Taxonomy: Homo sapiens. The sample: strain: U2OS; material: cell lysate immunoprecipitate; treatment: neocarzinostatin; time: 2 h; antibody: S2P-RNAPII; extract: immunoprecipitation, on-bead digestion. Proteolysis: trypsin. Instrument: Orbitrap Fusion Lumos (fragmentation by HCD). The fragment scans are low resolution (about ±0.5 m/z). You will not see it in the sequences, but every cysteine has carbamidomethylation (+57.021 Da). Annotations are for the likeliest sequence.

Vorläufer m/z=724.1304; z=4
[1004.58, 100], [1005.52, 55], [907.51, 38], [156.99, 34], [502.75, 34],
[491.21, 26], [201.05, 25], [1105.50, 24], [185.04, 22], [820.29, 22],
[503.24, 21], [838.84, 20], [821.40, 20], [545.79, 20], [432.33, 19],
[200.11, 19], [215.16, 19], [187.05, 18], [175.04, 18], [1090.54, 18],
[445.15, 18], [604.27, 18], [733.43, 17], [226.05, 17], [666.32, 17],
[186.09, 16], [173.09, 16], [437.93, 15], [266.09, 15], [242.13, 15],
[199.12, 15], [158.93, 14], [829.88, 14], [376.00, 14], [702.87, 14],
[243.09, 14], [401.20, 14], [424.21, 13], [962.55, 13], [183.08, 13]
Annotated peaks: {"y1+": 175.04, "y4+": 491.21, "y5+": 604.27, "y6+": 733.43, "y7+": 820.29, "y8+": 907.51, "y9+": 1004.58, "y9++": 502.75, "y10+": 1105.50, "b2+": 266.09, "b3++": 183.08, "b9+": 962.55, "b10+": 1090.54, "b10++": 545.79, "b13++": 702.87, "b16++": 838.84, "y1-H2O+": 156.99, "y9+ isotope": 1005.52}
Peptide call: HKVGQDLLAQLEAANSLTPSSELTSQR, 0.99
Molecular formula: C122H205N37O44
Mass error: -0.6 ppm
Bond coverage: 14 of 26